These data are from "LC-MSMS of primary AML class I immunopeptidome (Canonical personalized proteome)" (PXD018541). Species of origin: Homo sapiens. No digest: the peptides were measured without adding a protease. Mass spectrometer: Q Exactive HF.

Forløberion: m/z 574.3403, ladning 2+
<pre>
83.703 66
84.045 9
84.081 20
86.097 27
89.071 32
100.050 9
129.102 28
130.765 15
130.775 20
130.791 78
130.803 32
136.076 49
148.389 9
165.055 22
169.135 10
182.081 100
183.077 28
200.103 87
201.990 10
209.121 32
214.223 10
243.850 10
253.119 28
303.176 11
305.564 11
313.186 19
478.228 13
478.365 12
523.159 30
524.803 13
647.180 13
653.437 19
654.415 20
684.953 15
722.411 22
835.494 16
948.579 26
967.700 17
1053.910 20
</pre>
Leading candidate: AQILKVIEAY
Posterior probability: 99%
Share of listed intensity explained: 45%
Bond coverage: 6 of 9
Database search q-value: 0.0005
Precursor neutral mass: 1146.666 Da
Fragment matches:
<pre>
83.703 66 "?"
84.045 9 "imm E-H2O"
84.081 20 "imm K-NH3"
86.097 27 "imm L/I"
89.071 32 "?"
100.050 9 "?"
129.102 28 "?"
130.765 15 "?"
130.775 20 "?"
130.791 78 "?"
130.803 32 "?"
136.076 49 "imm Y"
148.389 9 "?"
165.055 22 "?"
169.135 10 "?"
182.081 100 "y1"
183.077 28 "b2-NH3"
200.103 87 "b2"
201.990 10 "?"
209.121 32 "?"
214.223 10 "?"
243.850 10 "?"
253.119 28 "y2"
303.176 11 "?"
305.564 11 "?"
313.186 19 "b3"
478.228 13 "?"
478.365 12 "?"
523.159 30 "?"
524.803 13 "?"
647.180 13 "?"
653.437 19 "b6"
654.415 20 "?"
684.953 15 "?"
722.411 22 "y6"
835.494 16 "y7"
948.579 26 "y8"
967.700 17 "?"
1053.910 20 "?"
</pre>